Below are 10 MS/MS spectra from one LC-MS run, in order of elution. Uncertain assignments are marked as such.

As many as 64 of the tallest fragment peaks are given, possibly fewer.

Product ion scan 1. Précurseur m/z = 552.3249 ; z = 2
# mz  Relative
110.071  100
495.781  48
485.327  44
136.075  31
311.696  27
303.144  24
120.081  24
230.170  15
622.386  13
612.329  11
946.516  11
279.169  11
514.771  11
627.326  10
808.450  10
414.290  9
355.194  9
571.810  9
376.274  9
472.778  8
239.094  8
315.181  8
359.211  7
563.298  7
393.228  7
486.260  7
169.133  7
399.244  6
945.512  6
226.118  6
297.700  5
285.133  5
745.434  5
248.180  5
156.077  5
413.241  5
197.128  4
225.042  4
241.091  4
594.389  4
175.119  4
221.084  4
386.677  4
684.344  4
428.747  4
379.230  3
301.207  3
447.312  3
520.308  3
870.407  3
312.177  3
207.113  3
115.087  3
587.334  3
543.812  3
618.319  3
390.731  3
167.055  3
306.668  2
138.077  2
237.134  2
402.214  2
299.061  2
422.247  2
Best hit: not identified
Observed mass: 1102.635 Da

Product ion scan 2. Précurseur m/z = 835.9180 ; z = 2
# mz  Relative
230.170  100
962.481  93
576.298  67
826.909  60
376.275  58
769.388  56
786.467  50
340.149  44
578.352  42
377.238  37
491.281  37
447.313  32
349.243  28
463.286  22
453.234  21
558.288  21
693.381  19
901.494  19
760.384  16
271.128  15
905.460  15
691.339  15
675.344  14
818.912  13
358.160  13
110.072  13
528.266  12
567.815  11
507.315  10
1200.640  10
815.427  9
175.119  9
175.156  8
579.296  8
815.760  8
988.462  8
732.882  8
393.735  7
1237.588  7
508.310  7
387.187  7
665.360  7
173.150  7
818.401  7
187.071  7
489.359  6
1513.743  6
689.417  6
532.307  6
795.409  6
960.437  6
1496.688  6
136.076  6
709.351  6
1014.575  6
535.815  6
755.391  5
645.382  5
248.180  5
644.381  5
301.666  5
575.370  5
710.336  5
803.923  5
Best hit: [TMT6plex]-FNW[Dioxidation]GPDDMAK[TMT6plex] (confidence 0.90)
Monoisotopic mass: 1669.8176 Da
Error: +2.3 ppm
Protein's organism: Oceanidesulfovibrio marinus
Observed mass: 1669.821 Da
Peak assignments: {"intact tag": 230.170, "y7": 962.481, "p-18^2": 826.909, "y1": 376.275, "y3": 578.352, "b1": 377.238, "b2": 491.281, "y2": 447.313, "a1": 349.243, "a2": 463.286, "y6^2": 453.234, "y4": 693.381, "y6": 905.460, "b3-18": 691.339, "b6-18": 960.437, "b3": 709.351}

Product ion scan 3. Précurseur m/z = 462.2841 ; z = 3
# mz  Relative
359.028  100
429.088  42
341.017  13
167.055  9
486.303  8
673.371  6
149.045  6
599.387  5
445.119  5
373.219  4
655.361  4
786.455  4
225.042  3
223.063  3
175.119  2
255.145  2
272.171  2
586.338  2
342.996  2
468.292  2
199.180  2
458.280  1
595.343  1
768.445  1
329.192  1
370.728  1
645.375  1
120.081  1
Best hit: [TMT6plex]-LDAGSLLLTPR (confidence 0.99)
Monoisotopic mass: 1383.8289 Da
Error: +1.2 ppm
Protein's organism: Oceanidesulfovibrio marinus
Observed mass: 1383.830 Da
Peak assignments: {"y4": 486.303, "b5": 673.371, "y5": 599.387, "y3": 373.219, "b5-18": 655.361, "b6": 786.455, "y1": 175.119, "y2-17": 255.145, "y2": 272.171, "b4": 586.338, "y4-18": 468.292, "b2": 458.280, "b6-18": 768.445, "a5": 645.375}

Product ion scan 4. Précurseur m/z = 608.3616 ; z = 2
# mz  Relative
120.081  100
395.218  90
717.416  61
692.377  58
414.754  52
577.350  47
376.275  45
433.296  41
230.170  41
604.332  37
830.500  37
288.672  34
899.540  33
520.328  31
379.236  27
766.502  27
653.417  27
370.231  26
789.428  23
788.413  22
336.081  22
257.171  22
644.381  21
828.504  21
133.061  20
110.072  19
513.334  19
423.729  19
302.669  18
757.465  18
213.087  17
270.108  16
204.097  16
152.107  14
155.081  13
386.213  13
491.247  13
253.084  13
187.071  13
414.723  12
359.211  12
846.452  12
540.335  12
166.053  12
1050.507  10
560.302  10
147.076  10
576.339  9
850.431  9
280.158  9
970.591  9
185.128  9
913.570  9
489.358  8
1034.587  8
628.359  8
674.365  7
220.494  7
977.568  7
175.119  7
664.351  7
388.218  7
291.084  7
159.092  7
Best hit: [TMT6plex]-ELATIAALAN (confidence 0.90)
Monoisotopic mass: 1214.7073 Da
Error: +1.1 ppm
Protein's organism: Oceanidesulfovibrio marinus
Observed mass: 1214.709 Da
Peak assignments: {"intact tag": 230.170, "b7": 899.540, "b4": 644.381, "b6": 828.504, "y1": 133.061, "b5": 757.465, "y2": 204.097, "y2-17": 187.071, "b1": 359.211, "y4": 388.218}

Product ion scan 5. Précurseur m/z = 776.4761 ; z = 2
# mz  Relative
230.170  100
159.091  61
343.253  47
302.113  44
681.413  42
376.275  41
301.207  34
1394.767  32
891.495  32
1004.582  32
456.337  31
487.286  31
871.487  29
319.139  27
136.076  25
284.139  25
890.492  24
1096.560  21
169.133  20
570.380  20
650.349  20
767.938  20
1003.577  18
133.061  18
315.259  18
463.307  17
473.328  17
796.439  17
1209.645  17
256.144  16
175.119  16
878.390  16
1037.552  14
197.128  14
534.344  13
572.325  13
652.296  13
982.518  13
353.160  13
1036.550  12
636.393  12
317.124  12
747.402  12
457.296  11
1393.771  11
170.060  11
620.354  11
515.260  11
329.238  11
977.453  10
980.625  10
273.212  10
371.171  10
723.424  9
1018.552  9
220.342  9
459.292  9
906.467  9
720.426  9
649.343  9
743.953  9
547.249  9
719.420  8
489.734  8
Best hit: [TMT6plex]-VGADAAAGLVPLLR (confidence 0.50)
Observed mass: 1550.938 Da
Peak assignments: {"intact tag": 230.170, "y1": 175.119, "b4": 572.325, "b3": 457.296, "b1": 329.238, "y10": 980.625}

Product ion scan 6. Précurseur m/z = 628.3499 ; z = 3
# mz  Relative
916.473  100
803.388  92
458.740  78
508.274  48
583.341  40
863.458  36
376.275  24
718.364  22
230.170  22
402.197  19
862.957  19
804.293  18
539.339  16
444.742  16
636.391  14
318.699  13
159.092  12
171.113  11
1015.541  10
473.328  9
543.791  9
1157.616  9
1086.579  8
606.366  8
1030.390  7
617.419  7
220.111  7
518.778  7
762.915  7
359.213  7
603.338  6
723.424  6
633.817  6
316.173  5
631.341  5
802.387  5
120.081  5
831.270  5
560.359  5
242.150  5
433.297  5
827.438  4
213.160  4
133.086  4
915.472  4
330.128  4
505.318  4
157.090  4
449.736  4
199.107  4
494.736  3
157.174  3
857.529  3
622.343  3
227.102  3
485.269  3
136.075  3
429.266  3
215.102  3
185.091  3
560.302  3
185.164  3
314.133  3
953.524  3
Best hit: [TMT6plex]-ELMDIVGGAEALK[TMT6plex]G + a sodium ion in place of a proton (+21.982 Da) (site open) (confidence 0.30)
Observed mass: 1882.028 Da
Peak assignments: {"y10^2": 583.341, "b4": 718.364, "intact tag": 230.170, "y4": 617.419, "y13^2": 762.915, "b1": 359.213, "b3": 603.338, "y2": 433.297, "p-18^3": 622.343, "y8": 953.524}

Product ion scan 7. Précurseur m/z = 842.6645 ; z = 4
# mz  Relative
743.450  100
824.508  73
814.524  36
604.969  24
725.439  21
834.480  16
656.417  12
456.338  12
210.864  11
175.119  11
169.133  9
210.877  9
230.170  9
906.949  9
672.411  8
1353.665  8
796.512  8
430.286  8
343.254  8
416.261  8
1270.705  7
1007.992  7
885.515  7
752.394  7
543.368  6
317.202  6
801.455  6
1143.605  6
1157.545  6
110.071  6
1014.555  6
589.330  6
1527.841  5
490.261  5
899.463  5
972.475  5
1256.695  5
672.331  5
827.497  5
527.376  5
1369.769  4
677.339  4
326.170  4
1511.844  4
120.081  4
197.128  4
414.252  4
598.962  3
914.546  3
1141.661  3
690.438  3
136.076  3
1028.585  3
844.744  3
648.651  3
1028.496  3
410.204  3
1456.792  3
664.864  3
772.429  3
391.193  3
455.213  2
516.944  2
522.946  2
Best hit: [TMT6plex]-LVFTHPFEAGHTMDMAPVEEFYVVSQ[Deamidated]R (confidence 0.95)
Monoisotopic mass: 3366.6256 Da
Error: +1.0 ppm
Protein's organism: Oceanidesulfovibrio marinus
Observed mass: 3366.629 Da
Peak assignments: {"b14^3": 604.969, "y1": 175.119, "intact tag": 230.170, "b14^2": 906.949, "y11": 1353.665, "b1": 343.254, "b16^2": 1007.992, "y6": 752.394, "y9": 1157.545, "imm H": 110.071, "y5": 589.330, "y4": 490.261, "y7": 899.463, "b15^2": 972.475, "b16^3": 672.331, "b5": 827.497, "y11^2": 677.339, "int PVE": 326.170, "imm F": 120.081, "b5^2": 414.252, "b4": 690.438, "imm Y": 136.076, "b15^3": 648.651, "y8": 1028.496, "int FYV": 410.204, "b10^2": 664.864, "y3": 391.193, "int PVEE": 455.213, "b12^3": 522.946}

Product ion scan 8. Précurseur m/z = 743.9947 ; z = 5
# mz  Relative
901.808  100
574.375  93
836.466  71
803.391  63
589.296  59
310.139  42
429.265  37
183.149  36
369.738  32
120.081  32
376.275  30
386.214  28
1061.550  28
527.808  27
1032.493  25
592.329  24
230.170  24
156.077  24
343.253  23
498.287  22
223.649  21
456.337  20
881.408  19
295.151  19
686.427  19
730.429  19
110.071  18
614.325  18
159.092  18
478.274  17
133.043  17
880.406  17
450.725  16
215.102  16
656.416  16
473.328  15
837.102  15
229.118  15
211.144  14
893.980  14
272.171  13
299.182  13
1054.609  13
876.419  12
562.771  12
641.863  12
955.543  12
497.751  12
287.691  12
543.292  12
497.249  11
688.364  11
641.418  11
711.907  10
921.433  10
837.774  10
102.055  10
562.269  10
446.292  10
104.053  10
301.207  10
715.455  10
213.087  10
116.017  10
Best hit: [TMT6plex]-AQC[Carbamidomethyl]VDPIPPHQAC[Carbamidomethyl]LIDPDK[TMT6plex]LIFDLDNPR (confidence 0.99)
Monoisotopic mass: 3714.9268 Da
Error: +2.8 ppm
Protein's organism: Oceanidesulfovibrio marinus
Observed mass: 3714.937 Da
Peak assignments: {"y21^3": 901.808, "y12^2": 836.466, "b5": 803.391, "b3": 589.296, "b2": 429.265, "imm F": 120.081, "y3": 386.214, "intact tag": 230.170, "y10^2": 730.429, "imm H": 110.071, "y5": 614.325, "imm C(cam)": 133.043, "y19^3": 837.102, "y13^2": 893.980, "y2": 272.171, "y7": 876.419, "b4": 688.364, "b1": 301.207}

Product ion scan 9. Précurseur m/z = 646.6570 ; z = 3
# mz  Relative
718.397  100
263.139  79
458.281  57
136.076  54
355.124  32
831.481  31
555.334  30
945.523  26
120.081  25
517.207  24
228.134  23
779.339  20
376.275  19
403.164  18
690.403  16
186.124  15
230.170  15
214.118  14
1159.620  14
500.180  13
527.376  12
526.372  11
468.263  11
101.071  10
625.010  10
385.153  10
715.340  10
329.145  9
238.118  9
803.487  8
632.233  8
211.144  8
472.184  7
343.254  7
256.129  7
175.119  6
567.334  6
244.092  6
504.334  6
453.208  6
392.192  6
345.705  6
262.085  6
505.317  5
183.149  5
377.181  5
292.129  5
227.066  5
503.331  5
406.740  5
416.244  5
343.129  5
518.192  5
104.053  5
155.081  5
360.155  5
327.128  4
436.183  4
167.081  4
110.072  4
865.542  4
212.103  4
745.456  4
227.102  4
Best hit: [TMT6plex]-LDPYINVDPGTM[Oxidation]NPF (confidence 0.80) / [TMT6plex]-LDPYINVDP[Oxidation]GTMNPF (confidence 0.15)
Localization is not certain.
Protein's organism: Oceanidesulfovibrio marinus
Observed mass: 1936.949 Da
Peak assignments (best match): {"b4": 718.397, "y2": 263.139, "b2": 458.281, "imm Y": 136.076, "b5": 831.481, "b3": 555.334, "b6": 945.523, "imm F": 120.081, "int PGTM[Oxidation]N": 517.207, "int IN": 228.134, "y7": 779.339, "int PGTM[Oxidation]": 403.164, "a4": 690.403, "int NV-28": 186.124, "intact tag": 230.170, "int NV": 214.118, "b8": 1159.620, "y7-64": 715.340, "int NVD": 329.145, "int PGT-18": 238.118, "a5": 803.487, "b1": 343.254, "int PGT": 256.129, "int M[Oxidation]N": 262.085, "y3": 377.181, "imm M": 104.053, "int PG": 155.081, "y3-17": 360.155, "int NP": 212.103}

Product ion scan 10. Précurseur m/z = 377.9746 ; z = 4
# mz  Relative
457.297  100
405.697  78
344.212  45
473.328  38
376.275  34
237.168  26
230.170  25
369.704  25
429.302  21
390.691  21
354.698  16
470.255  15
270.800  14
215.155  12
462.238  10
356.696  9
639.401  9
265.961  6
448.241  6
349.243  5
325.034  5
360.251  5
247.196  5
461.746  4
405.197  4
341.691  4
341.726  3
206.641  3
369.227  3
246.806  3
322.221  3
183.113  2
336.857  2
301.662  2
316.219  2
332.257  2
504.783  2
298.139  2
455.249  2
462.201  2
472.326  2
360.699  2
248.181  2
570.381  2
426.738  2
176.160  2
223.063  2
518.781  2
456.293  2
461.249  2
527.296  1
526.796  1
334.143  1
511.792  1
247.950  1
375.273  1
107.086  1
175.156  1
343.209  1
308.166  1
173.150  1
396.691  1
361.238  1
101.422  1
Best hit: [TMT6plex]-NILSDLLPK[TMT6plex] + a calcium ion in place of two protons (+37.947 Da) (site open) (confidence 0.90)
Protein's organism: Oceanidesulfovibrio marinus
Observed mass: 1507.869 Da
Peak assignments: {"b2": 457.297, "b1": 344.212, "y2": 473.328, "y1": 376.275, "y2^2": 237.168, "intact tag": 230.170, "a2": 429.302, "y6^2": 470.255, "b4-18": 639.401, "a1": 316.219, "b3": 570.381, "y5^2": 426.738, "y6-18^2": 461.249, "y7^2 13C": 527.296, "y7^2": 526.796}

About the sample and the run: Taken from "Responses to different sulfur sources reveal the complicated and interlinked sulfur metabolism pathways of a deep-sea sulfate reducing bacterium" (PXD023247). Species: Oceanidesulfovibrio marinus. Recorded for this sample: run type: fraction series; strain: CS1; material: cells. Proteins were cut into peptides with trypsin. Instrument = Q Exactive Plus; fragmentation = HCD.